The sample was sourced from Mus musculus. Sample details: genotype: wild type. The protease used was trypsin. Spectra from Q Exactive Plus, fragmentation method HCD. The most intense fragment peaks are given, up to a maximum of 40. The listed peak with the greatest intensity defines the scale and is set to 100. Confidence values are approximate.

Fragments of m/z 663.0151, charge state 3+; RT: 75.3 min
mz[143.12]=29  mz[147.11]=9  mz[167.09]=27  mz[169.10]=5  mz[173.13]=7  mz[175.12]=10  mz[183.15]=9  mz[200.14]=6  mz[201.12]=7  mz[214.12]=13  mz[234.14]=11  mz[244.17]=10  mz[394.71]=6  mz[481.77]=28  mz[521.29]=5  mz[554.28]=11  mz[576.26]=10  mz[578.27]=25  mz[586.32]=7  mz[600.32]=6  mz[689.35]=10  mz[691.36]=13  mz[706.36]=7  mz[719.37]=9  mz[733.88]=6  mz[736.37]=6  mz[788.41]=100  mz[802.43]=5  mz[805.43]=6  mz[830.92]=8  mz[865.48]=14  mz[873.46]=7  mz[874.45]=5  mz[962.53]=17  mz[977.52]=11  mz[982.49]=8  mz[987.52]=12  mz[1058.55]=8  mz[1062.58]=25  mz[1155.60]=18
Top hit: VNIH[Carbamidomethyl]GGAVSLGHPIGMSGAR, 75%
Precursor neutral mass: 1986.023 Da
Interpreted peaks: 173.13 SL-CO internal, 175.12 y1, 201.12 SL internal, 214.12 b2, 394.71 y8++, 521.29 b4, 554.28 y17+++, 578.27 y6, 600.32 b12++, 689.35 b7-NH3, 691.36 y7, 706.36 b7, 733.88 y16++, 788.41 y8, 805.43 b8, 830.92 y17++, 874.45 b9-H2O, 982.49 y10, 1062.58 b11